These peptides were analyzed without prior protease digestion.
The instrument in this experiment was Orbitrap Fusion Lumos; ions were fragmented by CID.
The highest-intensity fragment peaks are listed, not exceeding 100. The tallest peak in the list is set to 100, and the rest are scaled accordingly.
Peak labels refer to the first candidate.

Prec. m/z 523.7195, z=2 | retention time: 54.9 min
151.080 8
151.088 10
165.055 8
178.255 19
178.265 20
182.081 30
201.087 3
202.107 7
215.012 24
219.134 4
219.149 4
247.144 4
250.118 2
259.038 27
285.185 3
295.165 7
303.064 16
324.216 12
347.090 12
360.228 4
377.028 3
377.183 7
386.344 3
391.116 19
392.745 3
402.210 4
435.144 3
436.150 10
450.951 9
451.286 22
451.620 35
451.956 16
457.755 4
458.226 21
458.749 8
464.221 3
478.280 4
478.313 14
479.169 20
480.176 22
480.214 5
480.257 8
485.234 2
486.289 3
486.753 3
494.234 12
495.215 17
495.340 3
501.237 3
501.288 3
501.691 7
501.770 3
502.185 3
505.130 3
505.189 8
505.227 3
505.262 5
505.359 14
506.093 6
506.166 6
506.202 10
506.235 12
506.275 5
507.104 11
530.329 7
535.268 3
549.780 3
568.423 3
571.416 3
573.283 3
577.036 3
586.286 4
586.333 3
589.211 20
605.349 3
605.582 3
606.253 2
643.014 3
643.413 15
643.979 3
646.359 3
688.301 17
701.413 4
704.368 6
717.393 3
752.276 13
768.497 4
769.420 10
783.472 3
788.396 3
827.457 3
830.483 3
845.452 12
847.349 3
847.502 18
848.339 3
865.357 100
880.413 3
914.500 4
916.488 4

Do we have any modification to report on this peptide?
Nope.

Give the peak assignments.
182.081 -> y1; 295.165 -> y2; 458.226 -> y3; 586.286 -> y4; 589.211 -> b5; 752.276 -> b6; 865.357 -> b7; 847.349 -> b7-H2O

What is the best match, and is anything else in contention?
DESEQYLY
ID confidence: 0.98